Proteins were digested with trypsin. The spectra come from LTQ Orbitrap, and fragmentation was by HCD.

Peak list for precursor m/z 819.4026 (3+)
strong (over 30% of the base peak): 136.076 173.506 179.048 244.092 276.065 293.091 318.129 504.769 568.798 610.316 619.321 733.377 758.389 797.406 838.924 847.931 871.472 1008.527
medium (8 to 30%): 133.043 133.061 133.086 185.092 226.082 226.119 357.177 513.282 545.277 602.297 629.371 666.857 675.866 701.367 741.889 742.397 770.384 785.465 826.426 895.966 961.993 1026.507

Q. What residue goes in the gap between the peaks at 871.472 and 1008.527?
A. Delta = 137.055; match: histidine (H) (residue mass 137.059).

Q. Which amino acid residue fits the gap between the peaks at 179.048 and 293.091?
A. A residue mass of 114.043, that of asparagine (N), matches the observed gap of 114.043.

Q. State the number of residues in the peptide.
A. It contains 19 residues.

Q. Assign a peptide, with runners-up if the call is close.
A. (+229.16)-EENVGLHQTLDQTLNELNC(+57.02) [0.99]

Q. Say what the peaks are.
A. 733.38 b11^2; 838.92 b13-H2O^2; 871.47 b6; 293.09 y2; 797.41 b12^2; 619.32 b9^2; 179.05 y1; 568.80 b8^2; 1008.53 b7; 504.77 b7^2; 847.93 b13^2; 610.32 b9-H2O^2; 758.39 b5; 244.09 int EN; 276.07 y2-NH3; 675.87 b10^2; 666.86 b10-H2O^2; 357.18 int LDQ; 895.97 b14-NH3^2; 133.04 imm C(cam); 602.30 b3; 226.08 int EN-H2O; 701.37 b4